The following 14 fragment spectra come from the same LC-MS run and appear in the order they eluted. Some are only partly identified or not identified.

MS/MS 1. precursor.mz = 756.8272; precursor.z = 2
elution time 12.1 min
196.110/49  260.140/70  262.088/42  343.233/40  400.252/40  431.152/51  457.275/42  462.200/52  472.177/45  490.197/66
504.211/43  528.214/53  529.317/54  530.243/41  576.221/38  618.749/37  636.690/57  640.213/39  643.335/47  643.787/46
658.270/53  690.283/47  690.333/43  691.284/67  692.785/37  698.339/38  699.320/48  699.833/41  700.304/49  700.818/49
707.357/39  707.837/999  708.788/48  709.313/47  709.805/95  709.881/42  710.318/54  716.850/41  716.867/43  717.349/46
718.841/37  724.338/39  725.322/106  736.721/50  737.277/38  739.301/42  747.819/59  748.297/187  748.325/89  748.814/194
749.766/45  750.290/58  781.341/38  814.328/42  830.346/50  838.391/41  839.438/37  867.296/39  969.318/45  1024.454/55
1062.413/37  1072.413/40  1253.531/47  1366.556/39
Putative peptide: KMNDSNS(ph)AGAGGPVK
Reliability: good
Not ruled out: none in contention
Monoisotopic mass: 1511.6440 Da; Cleavages seen: 8 of 14; Order taken from the database: N3-D4, S5-N6, S7-A10, P13-V14
Peak annotations:
260.14: b2
343.23: y3
400.25: y4
431.15: internal-NDSN
457.28: y5
472.18: b4-NH3
504.21: y11-NH3^2
618.75: y13-NH3^2
643.79: y14-H3PO4^2
690.28: b6
692.79: y14^2
707.84: p-H3PO4^2
747.82: p-H2O^2
748.33: p-NH3^2
830.35: b8-H3PO4
839.44: y10-H3PO4
1024.45: y11
1253.53: y13
1366.56: b14

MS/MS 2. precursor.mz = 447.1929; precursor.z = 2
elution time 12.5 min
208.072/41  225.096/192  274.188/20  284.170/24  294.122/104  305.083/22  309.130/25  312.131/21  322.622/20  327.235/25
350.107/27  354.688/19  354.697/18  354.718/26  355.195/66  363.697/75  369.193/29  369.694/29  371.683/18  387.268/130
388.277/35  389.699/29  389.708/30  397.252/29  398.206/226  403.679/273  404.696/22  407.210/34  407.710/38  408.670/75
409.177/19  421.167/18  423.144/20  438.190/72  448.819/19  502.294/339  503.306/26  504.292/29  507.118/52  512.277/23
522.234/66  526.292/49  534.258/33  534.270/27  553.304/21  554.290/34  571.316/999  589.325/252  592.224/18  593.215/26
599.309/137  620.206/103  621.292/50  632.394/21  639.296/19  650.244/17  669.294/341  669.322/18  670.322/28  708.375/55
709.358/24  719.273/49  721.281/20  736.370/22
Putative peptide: SHS(ph)DLVR
Reliability: firm
Not ruled out: none in contention
Monoisotopic mass: 892.3804 Da; Cleavages seen: 6 of 6; Order taken from the database: none
Peak annotations:
225.10: b2
274.19: y2
294.12: b3-H3PO4
354.70: y6-H3PO4^2
387.27: y3
398.21: p-H3PO4^2
403.68: y6^2
438.19: p-H2O^2
502.29: y4
507.12: b4
522.23: b5-H3PO4
571.32: y5-H3PO4
620.21: b5
621.29: b6-H3PO4
669.29: y5
708.38: y6-H3PO4
719.27: b6

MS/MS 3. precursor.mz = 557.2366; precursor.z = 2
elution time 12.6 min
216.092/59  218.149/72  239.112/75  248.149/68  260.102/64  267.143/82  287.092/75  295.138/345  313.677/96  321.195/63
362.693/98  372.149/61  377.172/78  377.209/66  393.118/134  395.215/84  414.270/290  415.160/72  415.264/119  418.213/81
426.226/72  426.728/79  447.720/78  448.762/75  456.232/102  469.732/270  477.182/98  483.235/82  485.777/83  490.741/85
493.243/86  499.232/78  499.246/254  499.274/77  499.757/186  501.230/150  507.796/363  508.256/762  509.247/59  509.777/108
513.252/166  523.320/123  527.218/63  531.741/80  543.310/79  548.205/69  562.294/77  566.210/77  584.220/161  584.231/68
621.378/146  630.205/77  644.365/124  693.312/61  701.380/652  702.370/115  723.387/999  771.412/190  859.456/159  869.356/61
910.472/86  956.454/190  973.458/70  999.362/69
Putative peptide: S(ph)SGTGTEPVAK
Reliability: tentative
Not ruled out: SS(ph)GTGTEPVAK (tentative)
Peak annotations for the first candidate:
218.15: y2
313.68: y6-H2O^2
372.15: b5-H3PO4
414.27: y4
508.26: p-H3PO4^2
543.31: y5
644.37: y6
701.38: y7
859.46: y9

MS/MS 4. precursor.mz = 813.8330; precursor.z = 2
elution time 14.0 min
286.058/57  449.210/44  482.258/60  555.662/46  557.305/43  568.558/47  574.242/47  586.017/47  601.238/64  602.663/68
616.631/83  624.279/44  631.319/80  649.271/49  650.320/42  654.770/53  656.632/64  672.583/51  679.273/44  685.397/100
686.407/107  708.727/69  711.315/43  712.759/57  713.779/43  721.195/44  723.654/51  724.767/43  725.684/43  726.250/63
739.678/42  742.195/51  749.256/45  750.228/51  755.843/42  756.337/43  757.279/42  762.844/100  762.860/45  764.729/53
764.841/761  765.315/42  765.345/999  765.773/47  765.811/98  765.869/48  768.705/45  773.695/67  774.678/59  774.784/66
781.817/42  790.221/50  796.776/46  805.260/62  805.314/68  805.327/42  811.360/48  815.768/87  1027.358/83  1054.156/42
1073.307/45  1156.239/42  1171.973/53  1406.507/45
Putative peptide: S(ph)NEEGSEEKGPEVR
Reliability: speculative
Not ruled out: SNEEGS(ph)EEKGPEVR (speculative)
Peak annotations for the first candidate:
557.31: y5
685.40: y6
764.84: p-H3PO4^2
765.35: p-H3PO4^2 M+1
805.33: p-NH3^2

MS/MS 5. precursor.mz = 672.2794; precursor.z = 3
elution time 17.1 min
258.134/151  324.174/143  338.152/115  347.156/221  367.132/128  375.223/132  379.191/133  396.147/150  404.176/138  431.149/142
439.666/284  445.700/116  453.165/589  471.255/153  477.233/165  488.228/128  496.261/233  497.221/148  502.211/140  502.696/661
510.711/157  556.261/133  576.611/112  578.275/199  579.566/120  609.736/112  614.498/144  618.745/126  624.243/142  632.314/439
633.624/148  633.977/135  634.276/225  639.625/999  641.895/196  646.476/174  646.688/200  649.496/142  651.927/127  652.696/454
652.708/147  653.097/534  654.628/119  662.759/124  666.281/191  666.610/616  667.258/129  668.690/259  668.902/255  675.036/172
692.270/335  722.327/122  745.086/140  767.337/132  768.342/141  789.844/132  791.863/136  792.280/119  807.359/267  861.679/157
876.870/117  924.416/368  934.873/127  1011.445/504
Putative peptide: RNS(ph)HTDNVSYEHSFNK
Reliability: fair
Not ruled out: RNSHT(ph)DNVSYEHSFNK (speculative)
Peak annotations for the first candidate:
347.16: b6-H3PO4^2
396.15: b6^2
404.18: b7-H3PO4^2
453.17: b7^2
477.23: b4-H3PO4
497.22: b9-H3PO4^2
502.70: b8^2
578.28: b5-H3PO4
618.75: b10-H2O^2
632.31: y5
639.63: p-H3PO4^3
666.28: p-H2O^3
666.61: p-NH3^3
692.27: b11^2
807.36: b7-H3PO4
924.42: y7
934.87: b15^2
1011.45: y8

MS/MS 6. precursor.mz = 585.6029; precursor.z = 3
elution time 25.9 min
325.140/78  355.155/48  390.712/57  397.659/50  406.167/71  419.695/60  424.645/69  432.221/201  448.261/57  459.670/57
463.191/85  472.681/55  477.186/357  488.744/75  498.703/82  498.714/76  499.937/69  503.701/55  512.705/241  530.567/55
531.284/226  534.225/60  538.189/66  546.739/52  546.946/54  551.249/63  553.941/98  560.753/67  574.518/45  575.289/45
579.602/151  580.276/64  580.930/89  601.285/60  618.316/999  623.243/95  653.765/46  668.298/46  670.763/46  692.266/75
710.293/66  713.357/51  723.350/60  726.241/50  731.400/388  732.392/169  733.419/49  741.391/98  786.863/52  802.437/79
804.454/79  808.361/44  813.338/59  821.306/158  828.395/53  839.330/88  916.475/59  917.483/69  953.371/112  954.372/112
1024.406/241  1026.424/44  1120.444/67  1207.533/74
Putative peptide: LRS(ph)ADSENALSVQER
Reliability: good
Not ruled out: LRSADS(ph)ENALSVQER (speculative)
Monoisotopic mass: 1753.7996 Da; Cleavages seen: 8 of 14; Order taken from the database: L1-D5, Q13-R15
Peak annotations for the first candidate:
432.22: y3
477.19: b8^2
503.70: b9-H2O^2
512.71: b9^2
531.28: y4
579.60: p-H2O^3
601.29: y5-NH3
618.32: y5
623.24: b5
692.27: b6-H2O
710.29: b6
731.40: y6
802.44: y7
821.31: b7-H2O
839.33: b7
916.48: y8
953.37: b8
954.37: b8 M+1
1024.41: b9
1120.44: b10-NH3

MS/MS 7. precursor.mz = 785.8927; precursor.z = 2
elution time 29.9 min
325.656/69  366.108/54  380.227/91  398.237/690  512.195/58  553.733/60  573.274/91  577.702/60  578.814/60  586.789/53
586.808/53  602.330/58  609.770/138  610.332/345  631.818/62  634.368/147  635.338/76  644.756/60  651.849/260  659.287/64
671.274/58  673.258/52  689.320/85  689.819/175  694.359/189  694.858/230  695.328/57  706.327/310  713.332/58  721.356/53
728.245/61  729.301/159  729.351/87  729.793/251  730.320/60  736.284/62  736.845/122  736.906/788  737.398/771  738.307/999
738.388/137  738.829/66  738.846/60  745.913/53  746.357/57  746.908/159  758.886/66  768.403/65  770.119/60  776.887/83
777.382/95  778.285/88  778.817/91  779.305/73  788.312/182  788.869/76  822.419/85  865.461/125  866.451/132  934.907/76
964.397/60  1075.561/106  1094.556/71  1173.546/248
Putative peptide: IGT(ph)PTRPC(cam)PLPPGK
Reliability: firm
Not ruled out: none in contention
Monoisotopic mass: 1569.7739 Da; Cleavages seen: 5 of 13; Order taken from the database: G2-T3, P4-R6, C8-L10, P11-K14
Peak annotations:
380.23: y4-H2O
398.24: y4
586.81: b11-H3PO4^2
610.33: y11^2
635.34: b12-H3PO4^2
651.85: y12-H3PO4^2
706.33: b6
729.35: y13^2
736.91: p-H3PO4^2
768.40: y7
776.89: p-H2O^2
777.38: p-NH3^2
865.46: y8
1075.56: b10-H3PO4
1173.55: b10

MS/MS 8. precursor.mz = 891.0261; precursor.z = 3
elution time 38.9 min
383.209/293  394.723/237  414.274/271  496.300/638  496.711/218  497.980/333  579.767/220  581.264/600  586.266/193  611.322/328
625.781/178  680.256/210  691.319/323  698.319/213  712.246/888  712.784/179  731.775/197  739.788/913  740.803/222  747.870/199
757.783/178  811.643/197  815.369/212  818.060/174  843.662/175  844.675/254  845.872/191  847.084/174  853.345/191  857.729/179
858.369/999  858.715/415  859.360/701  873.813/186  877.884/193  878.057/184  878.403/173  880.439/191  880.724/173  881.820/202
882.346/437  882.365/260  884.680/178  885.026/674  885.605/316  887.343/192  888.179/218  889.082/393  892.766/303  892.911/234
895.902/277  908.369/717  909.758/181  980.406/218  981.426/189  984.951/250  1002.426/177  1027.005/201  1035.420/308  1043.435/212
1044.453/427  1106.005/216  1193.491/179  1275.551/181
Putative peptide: LDC(cam)RS(ph)PVGLDC(cam)C(cam)NC(cam)C(cam)LDLAHR
Reliability: good
Not ruled out: none in contention
Monoisotopic mass: 2670.0631 Da; Cleavages seen: 8 of 20; Order taken from the database: L1-S5, P6-V7, G8-D10, C14-L16, A19-R21
Peak annotations:
383.21: y3
496.30: y4
579.77: y9^2
611.32: y5
712.25: b5
739.79: y11^2
858.37: p-H3PO4^3
882.37: y14^2
885.03: p-H2O^3
908.37: b7
980.41: y16^2
1044.45: y8
1193.49: b10

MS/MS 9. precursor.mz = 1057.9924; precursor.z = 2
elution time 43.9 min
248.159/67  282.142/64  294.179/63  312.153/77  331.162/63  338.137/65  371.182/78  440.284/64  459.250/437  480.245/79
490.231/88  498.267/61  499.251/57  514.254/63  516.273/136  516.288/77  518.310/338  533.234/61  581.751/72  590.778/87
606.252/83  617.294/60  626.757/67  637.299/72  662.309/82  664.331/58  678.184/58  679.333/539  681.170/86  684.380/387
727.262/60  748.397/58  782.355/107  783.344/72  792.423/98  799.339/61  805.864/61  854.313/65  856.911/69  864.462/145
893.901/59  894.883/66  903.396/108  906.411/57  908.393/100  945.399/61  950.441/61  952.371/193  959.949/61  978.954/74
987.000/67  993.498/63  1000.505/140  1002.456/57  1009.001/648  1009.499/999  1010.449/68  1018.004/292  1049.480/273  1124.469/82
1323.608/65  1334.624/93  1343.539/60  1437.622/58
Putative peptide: TFLRPS(ph)PEDEAIYGPNTK
Reliability: good
Not ruled out: none in contention
Monoisotopic mass: 2113.9722 Da; Cleavages seen: 8 of 17; Order taken from the database: T1-R4, P5-S6, P7-E10, P15-N16, T17-K18
Peak annotations:
248.16: y2
459.25: y4
498.27: y5-H2O
499.25: y5-NH3
516.27: y5
518.31: b4
626.76: b10^2
662.31: y6-NH3
679.33: y6
684.38: b6-H3PO4
782.36: b6
792.42: y7
799.34: y14^2
1009.00: p-H3PO4^2
1009.50: p-H3PO4^2 M+1
1049.48: p-NH3^2

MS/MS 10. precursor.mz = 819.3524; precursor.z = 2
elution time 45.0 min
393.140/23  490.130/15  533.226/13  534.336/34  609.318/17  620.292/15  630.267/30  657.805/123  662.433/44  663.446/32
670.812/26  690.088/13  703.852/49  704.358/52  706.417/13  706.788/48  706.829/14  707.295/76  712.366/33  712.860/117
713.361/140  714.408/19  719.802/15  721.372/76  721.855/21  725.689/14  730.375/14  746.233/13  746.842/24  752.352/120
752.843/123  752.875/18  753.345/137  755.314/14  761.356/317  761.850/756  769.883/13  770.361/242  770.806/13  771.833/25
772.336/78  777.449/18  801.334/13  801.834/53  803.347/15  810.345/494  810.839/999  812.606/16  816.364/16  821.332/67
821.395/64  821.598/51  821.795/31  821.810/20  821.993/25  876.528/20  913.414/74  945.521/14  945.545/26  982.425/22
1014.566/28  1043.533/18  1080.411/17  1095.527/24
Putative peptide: QPS(ph)DSS(ph)VDKFVLR
Reliability: fair
Not ruled out: QPS(ph)DS(ph)SVDKFVLR (speculative); QPSDS(ph)S(ph)VDKFVLR (speculative)
Peak annotations for the first candidate:
490.13: b4-H2O
534.34: y4
657.81: y11-H3PO4^2
662.43: y5
706.79: y11^2
707.30: y11^2 M+1
755.31: y12^2
770.36: p-H3PO4^2
777.45: y6
810.35: p-H2O^2
810.84: p-NH3^2
876.53: y7
945.55: y8-H3PO4
1043.53: y8

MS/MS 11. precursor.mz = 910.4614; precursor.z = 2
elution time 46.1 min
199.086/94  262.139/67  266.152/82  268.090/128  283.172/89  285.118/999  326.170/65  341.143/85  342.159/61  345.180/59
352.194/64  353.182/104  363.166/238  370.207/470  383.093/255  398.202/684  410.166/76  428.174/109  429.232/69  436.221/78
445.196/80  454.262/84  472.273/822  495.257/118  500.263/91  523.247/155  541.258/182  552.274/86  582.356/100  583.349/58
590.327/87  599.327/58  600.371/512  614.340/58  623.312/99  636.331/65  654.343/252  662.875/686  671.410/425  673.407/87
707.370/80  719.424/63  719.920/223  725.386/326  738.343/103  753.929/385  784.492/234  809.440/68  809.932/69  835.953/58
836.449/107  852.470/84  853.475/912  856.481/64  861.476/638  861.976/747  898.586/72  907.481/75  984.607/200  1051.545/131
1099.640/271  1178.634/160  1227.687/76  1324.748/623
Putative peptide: SQS(ph)LPGADSLLAKPIDK
Reliability: good
Not ruled out: S(ph)QSLPGADSLLAKPIDK (speculative)
Monoisotopic mass: 1818.9128 Da; Cleavages seen: 10 of 16; Order taken from the database: S1-S3, G6-A7, S9-L10, P14-I15, D16-K17
Peak annotations for the first candidate:
262.14: y2
285.12: b3-H3PO4
326.17: internal-PID
341.14: internal-PGAD
383.09: b3
398.20: b4-H3PO4
428.17: internal-PGADS
429.23: internal-DSLL
454.26: y4-H2O
472.27: y4
495.26: b5-H3PO4
541.26: internal-PGADSL
552.27: b6-H3PO4
582.36: y5-H2O
583.35: y5-NH3
600.37: y5
614.34: y12^2
623.31: b7-H3PO4
662.88: y13^2
671.41: y6
719.42: y14^2
738.34: b8-H3PO4
753.93: y15-H3PO4^2
784.49: y7
861.48: p-H3PO4^2
861.98: p-H3PO4^2 M+1
984.61: y9
1051.55: b11-H3PO4
1099.64: y10
1227.69: y12
1324.75: y13

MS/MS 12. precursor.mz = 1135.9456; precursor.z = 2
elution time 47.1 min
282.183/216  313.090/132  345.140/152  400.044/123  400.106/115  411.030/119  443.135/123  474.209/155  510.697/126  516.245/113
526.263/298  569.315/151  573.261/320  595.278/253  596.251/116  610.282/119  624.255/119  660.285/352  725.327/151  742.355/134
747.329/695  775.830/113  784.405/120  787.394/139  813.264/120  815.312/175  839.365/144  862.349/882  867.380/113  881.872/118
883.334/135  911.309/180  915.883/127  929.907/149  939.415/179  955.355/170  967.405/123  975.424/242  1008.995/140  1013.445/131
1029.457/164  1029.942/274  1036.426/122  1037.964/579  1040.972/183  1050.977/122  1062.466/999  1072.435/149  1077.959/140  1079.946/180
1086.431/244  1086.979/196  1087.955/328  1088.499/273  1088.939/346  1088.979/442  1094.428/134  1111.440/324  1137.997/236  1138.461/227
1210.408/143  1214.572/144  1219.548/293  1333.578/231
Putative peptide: T(ph)VSQQS(ph)FDGVSLDSSGPEDR
Reliability: fair
Not ruled out: TVS(ph)QQS(ph)FDGVSLDSSGPEDR (speculative)
Peak annotations for the first candidate:
516.25: y4
526.26: b5-H3PO4
573.26: y5
660.29: y6
747.33: y7
815.31: y15-H2O^2
839.37: y16-H3PO4^2
862.35: y8
955.36: b8-H3PO4
975.42: y9
1036.43: y19-H2O^2
1062.47: y10
1086.98: p-H3PO4^2
1111.44: b10-H3PO4
1333.58: y13

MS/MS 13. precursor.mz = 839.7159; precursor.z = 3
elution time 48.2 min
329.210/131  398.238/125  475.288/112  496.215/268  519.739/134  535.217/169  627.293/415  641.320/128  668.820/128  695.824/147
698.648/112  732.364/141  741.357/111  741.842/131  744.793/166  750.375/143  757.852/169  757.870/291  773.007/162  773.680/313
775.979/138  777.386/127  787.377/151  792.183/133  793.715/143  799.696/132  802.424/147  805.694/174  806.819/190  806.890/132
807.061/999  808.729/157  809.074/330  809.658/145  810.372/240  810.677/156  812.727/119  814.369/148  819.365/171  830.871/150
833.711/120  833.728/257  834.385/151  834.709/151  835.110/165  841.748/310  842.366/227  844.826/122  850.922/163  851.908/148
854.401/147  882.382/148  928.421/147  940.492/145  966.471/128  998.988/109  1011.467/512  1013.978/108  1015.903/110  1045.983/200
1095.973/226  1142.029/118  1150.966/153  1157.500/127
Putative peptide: SLKS(ph)PIQSDLDAFHSGFQTC(cam)AK
Reliability: fair
Not ruled out: S(ph)LKSPIQSDLDAFHSGFQTC(cam)AK (speculative)
Peak annotations for the first candidate:
329.21: b3
398.24: b4-H3PO4
496.22: b4
627.29: y11^2
741.36: y13^2
741.84: b13^2
773.01: y20^3
807.06: p-H3PO4^3
810.37: b14^2
833.71: p-H2O^3
842.37: y15^2
882.38: b16^2
1011.47: y18^2
1045.98: y19-H3PO4^2

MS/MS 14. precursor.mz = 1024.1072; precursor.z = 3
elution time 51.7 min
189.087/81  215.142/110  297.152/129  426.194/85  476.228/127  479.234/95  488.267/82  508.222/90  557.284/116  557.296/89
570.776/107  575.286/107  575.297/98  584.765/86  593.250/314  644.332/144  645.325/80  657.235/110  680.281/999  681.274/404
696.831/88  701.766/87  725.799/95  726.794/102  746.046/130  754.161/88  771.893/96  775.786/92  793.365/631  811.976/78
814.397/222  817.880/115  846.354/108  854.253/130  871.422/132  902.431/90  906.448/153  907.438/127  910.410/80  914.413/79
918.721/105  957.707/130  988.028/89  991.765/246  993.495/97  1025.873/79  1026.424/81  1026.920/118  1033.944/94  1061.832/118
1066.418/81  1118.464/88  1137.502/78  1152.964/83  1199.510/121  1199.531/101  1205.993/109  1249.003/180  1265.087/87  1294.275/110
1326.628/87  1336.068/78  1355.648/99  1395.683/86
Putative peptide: LSTSSVSSTGSSSLLEDS(ph)EDDLLSDSESR
Reliability: fair
Not ruled out: LSTSSVSSTGSSS(ph)LLEDSEDDLLSDSESR (speculative)
Peak annotations for the first candidate:
476.23: b5
557.30: b6-H2O
575.30: b6
593.25: y5
680.28: y6
793.37: y7
846.35: y15-H3PO4^2
906.45: y8
907.44: b10
1152.96: y21-NH3^2

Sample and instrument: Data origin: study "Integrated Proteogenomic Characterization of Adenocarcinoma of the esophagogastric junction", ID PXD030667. Sample: Homo sapiens. Proteogenomic study of adenocarcinoma of the esophagogastric junction (AEG), profiling the proteome and phosphoproteome of tumor tissues and paired normal adjacent tissues from 103 untreated patients. Tumor versus normal differences and proteomic subtypes of tumors were examined. Tissue ground in liquid nitrogen, Triton X-100 lysis, TCA precipitation, trypsin digestion; IMAC phosphopeptide enrichment for phosphoproteome; nanoElute nanoLC on 25 cm C18 column, timsTOF Pro in PASEF mode. Digestion of the proteins employed trypsin.